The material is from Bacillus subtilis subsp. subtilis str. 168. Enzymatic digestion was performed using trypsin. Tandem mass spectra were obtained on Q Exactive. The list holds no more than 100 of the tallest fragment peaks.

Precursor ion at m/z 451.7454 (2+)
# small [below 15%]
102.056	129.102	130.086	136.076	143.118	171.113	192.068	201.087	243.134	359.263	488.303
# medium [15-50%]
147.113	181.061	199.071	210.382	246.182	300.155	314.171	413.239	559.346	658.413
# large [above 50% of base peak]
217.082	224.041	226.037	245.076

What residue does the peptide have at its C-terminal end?
Residue: lysine (K).

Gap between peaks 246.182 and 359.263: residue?
Here the gap is 113.081, a match for leucine or isoleucine (L/I) with its residue mass of 113.084.

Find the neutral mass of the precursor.
With 1.00728 as the proton mass, (m/z − 1.00728) × 2 = 901.476 Da.

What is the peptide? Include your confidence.
- DEVAELVK (confident, 99%)

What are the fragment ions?
- imm E, 102.056
- y1-H2O, 129.102
- y1-NH3, 130.086
- int VA-CO, 143.118
- y1, 147.113
- int VA, 171.113
- int AE, 201.087
- a2, 217.082
- int EL, 243.134
- b2, 245.076
- y2, 246.182
- int EVA, 300.155
- int AEL, 314.171
- y3, 359.263
- int VAEL, 413.239
- y4, 488.303
- y5, 559.346
- y6, 658.413

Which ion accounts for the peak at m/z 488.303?
The annotation at m/z 488.303 is y4, which stands for the last 4 residues (ELVK), charge 1+.

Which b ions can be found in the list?
b2.